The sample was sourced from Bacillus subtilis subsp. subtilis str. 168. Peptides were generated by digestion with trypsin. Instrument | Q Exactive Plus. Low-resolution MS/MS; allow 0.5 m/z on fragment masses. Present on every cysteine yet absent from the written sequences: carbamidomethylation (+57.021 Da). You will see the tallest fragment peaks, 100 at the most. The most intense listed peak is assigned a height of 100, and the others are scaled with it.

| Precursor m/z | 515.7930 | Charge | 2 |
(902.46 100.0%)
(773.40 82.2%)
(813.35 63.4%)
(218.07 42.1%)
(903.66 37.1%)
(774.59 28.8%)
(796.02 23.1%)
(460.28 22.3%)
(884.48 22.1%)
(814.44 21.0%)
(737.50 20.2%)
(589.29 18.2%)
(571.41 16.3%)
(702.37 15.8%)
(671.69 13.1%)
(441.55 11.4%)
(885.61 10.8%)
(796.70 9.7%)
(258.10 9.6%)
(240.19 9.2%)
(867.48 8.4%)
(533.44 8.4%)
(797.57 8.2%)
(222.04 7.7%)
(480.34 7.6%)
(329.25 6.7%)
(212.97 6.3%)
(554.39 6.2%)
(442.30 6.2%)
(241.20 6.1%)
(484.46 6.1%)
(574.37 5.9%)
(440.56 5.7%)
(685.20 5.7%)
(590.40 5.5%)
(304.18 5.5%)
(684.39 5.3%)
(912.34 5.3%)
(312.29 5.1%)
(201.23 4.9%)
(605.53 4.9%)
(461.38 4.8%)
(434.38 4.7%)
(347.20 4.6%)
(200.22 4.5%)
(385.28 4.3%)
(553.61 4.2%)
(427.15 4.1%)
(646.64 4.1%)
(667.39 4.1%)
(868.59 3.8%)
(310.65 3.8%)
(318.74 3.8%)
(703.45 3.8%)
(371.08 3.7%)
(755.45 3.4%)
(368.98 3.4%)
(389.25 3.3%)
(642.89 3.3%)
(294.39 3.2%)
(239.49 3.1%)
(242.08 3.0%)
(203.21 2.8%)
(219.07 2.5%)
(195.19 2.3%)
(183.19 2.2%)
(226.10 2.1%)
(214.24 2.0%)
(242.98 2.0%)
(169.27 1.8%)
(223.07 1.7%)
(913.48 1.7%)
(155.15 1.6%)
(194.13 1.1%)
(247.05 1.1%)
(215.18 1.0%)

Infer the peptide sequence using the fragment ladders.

In neutral form, the 2+ precursor at m/z 515.7930 has a mass of 1029.571 Da.

In the y series, reading runs from the C-terminus and begins at water plus a proton (19.018):
y2 218.07: +199.05 = a gap that could be A + K/Q
y3 347.20: +129.13 = E
y4 460.28: +113.08 = L/I
y5 589.29: +129.01 = E
y6 702.37: +113.08 = L/I
y7 773.40: +71.03 = A
y8 902.46: +129.06 = E
From the last y ion to the intact peptide (MH+): 128.12 = K/Q

The b series is read from the N-terminus and starts from a proton (1.007):
b2 258.10: +257.09 = a gap that could be A + W, or C(+57.02) + P, or E + K/Q, or R + T
b? 571.41: +313.31 = residues not identified by this step
b? 813.35: +241.94 = a gap that could be E + L/I, or K/Q + N
b? 884.48: +71.13 = A
From the final b ion to the whole peptide (MH+ minus water): 128.09 = K/Q

KEALELEAK, calculated mass 1029.571 Da, is the peptide that was matched. The steps do not tell L from I or K from Q, so the letters chosen there are not shown by the ladders.

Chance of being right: 99%
Peak identities: 218.07: y2, 347.20: y3, 460.28: y4, 589.29: y5, 702.37: y6, 773.40: y7, 902.46: y8, 258.10: b2, 571.41: b5, 813.35: b7, 884.48: b8, 755.45: y7-H2O, 240.19: b2-H2O, 667.39: b6-NH3, 867.48: b8-NH3, 461.38: y4 M+1, 590.40: y5 M+1, 703.45: y6 M+1, 774.59: y7 M+1, 814.44: b7 M+1, 868.59: b8-NH3 M+1, 885.61: b8 M+1, 903.66: y8 M+1